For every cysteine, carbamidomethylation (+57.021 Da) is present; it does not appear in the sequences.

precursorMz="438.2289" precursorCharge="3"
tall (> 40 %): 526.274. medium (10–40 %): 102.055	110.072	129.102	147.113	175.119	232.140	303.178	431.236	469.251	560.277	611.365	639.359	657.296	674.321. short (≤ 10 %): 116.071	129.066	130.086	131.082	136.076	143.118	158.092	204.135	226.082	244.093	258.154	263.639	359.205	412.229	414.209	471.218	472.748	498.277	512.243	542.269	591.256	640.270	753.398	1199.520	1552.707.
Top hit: RTPGGGLNEQAGR (confidence 0.99)
Modifications: none; Calculated mass: 1311.6644 Da; Precursor mass error: +0.4 ppm; Cleavages seen: 10 of 12; Protein's organism: Nematostella vectensis
Fragment annotation: 102.055 (Imm-E); 129.066 (int AG); 158.092 (y1-NH3+); 175.119 (y1+); 226.082 (int NE-H2O); 232.140 (y2+); 244.093 (int NE); 258.154 (b2+); 263.639 (b6++); 303.178 (y3+); 412.229 (b4+); 414.209 (y4-NH3+); 431.236 (y4+); 469.251 (b5+); 498.277 (a6+); 526.274 (b6+); 542.269 (y5-H2O+); 560.277 (y5+); 611.365 (a7+); 639.359 (b7+); 657.296 (y6-NH3+); 674.321 (y6+); 753.398 (b8+)

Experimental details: The biological material was derived from Nematostella vectensis. The study compares proteomes, especially toxin abundances, across life stages of the sea anemone Nematostella vectensis. Unfertilized eggs (4 replicates) were re-run separately from other stages to avoid carry-over of abundant adult toxins, and one adult female sample was re-run for comparability with the earlier dataset. Peptides were generated by digestion with trypsin. The data come from Q Exactive. Fragment peaks have been charge-reduced to 1+ wherever their charge could be determined.